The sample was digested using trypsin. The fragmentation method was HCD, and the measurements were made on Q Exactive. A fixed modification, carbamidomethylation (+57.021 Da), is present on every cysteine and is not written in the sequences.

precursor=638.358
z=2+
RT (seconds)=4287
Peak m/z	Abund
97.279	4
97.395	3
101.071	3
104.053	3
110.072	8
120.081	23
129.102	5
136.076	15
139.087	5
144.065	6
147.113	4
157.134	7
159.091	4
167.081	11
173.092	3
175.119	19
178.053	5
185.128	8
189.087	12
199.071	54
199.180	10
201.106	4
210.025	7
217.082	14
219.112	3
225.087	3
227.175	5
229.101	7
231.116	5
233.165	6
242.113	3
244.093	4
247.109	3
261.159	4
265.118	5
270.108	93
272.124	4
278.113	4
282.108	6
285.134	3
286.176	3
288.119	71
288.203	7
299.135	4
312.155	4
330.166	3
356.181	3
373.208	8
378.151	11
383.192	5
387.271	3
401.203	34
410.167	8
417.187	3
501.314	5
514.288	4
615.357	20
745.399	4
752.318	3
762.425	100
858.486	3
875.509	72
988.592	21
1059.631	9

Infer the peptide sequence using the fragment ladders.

The neutral mass calculated from the precursor m/z 638.358 and charge 2+ is 1274.701 Da.

y series, reading in from the C-terminus, initial value water plus a proton (19.018):
y1 175.119: +156.101 = R
y2 288.203: +113.084 = L/I
y3 387.271: +99.068 = V
y4 501.314: +114.043 = N
y5 615.357: +114.043 = N
y6 762.425: +147.068 = F
y7 875.509: +113.084 = L/I
y8 988.592: +113.083 = L/I
y9 1059.631: +71.039 = A
Interval from the last y ion to the full peptide (MH+): 216.08 = a gap consistent with D + T, or E + S

b ladder from the N-terminus, baseline proton = 1.007:
b2 217.082: +216.075 = a gap consistent with D + T, or E + S
b3 288.119: +71.037 = A
b4 401.203: +113.084 = L/I
b5 514.288: +113.085 = L/I

These singly charged ions give only part of the sequence: (216.075 Da)ALLFNNVLR. I and L are not distinguished.

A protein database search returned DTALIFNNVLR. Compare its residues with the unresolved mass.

- DT: calculated 216.075, observed 216.075
Calculated mass 1274.698 Da; observed 1274.701 Da.

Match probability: 99%
Peak annotations: 120.081 -> immonium F | 157.134 -> int(AL-CO) | 173.092 -> int(TA) | 175.119 -> y1 | 185.128 -> int(AL) | 189.087 -> a2 | 199.071 -> b2-H2O | 199.180 -> int(LI-CO) | 217.082 -> b2 | 227.175 -> int(LI) | 233.165 -> int(IF-CO) | 261.159 -> int(IF) | 270.108 -> b3-H2O | 286.176 -> int(TAL) | 288.119 -> b3 | 288.203 -> y2 | 373.208 -> a4 | 383.192 -> b4-H2O | 387.271 -> y3 | 401.203 -> b4 | 501.314 -> y4 | 514.288 -> b5 | 615.357 -> y5 | 745.399 -> y6-NH3 | 762.425 -> y6 | 858.486 -> y7-NH3 | 875.509 -> y7 | 988.592 -> y8 | 1059.631 -> y9